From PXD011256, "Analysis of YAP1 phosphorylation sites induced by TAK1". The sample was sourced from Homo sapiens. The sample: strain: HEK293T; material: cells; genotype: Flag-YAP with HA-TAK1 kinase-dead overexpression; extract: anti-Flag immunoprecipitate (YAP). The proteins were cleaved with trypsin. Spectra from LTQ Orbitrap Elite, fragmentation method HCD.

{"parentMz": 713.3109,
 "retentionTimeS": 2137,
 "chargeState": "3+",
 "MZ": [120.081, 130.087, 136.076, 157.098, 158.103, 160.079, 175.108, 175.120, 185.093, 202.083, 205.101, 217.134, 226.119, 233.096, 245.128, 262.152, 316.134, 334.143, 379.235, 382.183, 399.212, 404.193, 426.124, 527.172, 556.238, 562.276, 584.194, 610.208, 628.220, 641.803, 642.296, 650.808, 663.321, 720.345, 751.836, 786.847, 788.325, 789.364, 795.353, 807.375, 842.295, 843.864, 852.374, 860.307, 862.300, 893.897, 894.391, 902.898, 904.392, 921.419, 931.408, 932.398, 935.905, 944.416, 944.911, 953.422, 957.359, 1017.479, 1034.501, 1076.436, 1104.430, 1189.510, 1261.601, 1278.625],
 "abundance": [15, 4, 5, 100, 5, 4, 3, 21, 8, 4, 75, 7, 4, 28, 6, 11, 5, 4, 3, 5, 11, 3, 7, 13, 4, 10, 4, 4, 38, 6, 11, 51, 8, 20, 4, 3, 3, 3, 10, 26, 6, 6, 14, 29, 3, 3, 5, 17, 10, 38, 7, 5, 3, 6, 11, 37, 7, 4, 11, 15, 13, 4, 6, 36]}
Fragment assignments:
* 175.120 = y1
* 262.152 = y2
* 399.212 = y3
* 562.276 = y4
* 663.321 = y5
* 720.345 = y6
* 807.375 = y7
* 404.193 = y7(2+)
* 921.419 = y8
* 1034.501 = y9
* 1278.625 = y11
* 751.836 = y13(2+)
* 795.353 = y14(2+)
* 852.374 = y15(2+)
* 902.898 = y16(2+)
* 953.422 = y17(2+)
* 233.096 = b2
* 334.143 = b3
* 860.307 = b8
* 957.359 = b9
* 1104.430 = b10
* 245.128 = y2-NH3
* 382.183 = y3-NH3
* 789.364 = y7-H2O
* 904.392 = y8-NH3
* 1017.479 = y9-NH3
* 1261.601 = y11-NH3
* 786.847 = y14-NH3(2+)
* 843.864 = y15-NH3(2+)
* 893.897 = y16-H2O(2+)
* 894.391 = y16-NH3(2+)
* 944.416 = y17-H2O(2+)
* 944.911 = y17-NH3(2+)
* 316.134 = b3-H2O
* 842.295 = b8-H2O
* 205.101 = a2
* 1076.436 = a10
* 202.083 = internal NS
* 426.124 = internal NSSD[Cation:Na]
* 120.081 = imm F
* 136.076 = imm Y
Potential peptides:
1. TMTTNSSDPFLNSGTYHSR plus a sodium ion in place of a proton (+21.982 Da), site not determined, probability 0.90
Species: Homo sapiens